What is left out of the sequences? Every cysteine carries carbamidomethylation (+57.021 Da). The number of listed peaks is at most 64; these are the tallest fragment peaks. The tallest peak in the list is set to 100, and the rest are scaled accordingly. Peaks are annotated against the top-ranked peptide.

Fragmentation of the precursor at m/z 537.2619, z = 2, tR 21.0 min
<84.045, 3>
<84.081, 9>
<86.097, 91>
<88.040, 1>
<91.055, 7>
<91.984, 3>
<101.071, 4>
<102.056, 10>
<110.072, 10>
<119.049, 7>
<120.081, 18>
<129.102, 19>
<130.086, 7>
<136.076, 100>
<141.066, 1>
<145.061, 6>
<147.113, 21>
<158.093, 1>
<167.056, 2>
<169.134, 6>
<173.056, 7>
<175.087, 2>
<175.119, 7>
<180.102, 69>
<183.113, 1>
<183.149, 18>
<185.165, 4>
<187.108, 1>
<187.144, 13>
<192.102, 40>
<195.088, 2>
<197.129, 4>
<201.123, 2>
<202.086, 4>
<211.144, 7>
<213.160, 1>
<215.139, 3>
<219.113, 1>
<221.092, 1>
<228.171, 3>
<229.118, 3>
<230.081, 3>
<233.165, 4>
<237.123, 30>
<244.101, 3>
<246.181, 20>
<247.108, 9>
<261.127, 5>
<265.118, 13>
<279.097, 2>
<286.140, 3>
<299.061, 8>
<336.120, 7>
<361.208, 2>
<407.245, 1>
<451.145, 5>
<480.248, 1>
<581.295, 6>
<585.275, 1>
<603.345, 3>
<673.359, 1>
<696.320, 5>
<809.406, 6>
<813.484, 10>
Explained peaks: 147.113 (y1), 246.181 (y2), 361.208 (y3), 581.295 (y5), 696.320 (y6), 809.406 (y7), 265.118 (b2), 129.102 (y1-H2O), 130.086 (y1-NH3), 228.171 (y2-H2O), 247.108 (b2-H2O), 237.123 (a2), 145.061 (internal DG-CO), 173.056 (internal DG), 187.144 (internal TI-CO), 197.129 (internal TI-H2O), 201.123 (internal ID-CO), 215.139 (internal TI), 221.092 (internal GY), 229.118 (internal ID), 279.097 (internal YD), 286.140 (internal IDG), 336.120 (internal DGY), 451.145 (internal DGYD), 84.081 (imm K-NH3), 86.097 (imm L/I), 88.040 (imm D), 136.076 (imm Y)
ID: YTIDGYDVK
Confidence: high, 99%
Monoisotopic mass: 1072.5077 Da | Backbone bonds with an ion: 6 of 8 | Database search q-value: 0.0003 | Protein match: Maltodextrin-binding protein (malE, A0AAW4AYG6) | Protein's organism: Vibrio anguillarum | Measured neutral mass: 1072.509 Da

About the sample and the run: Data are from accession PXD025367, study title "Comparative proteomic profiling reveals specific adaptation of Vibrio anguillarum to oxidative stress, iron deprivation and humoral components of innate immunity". The sample was sourced from Vibrio anguillarum. The peptides result from digestion with trypsin. Acquisition: HCD on Q Exactive.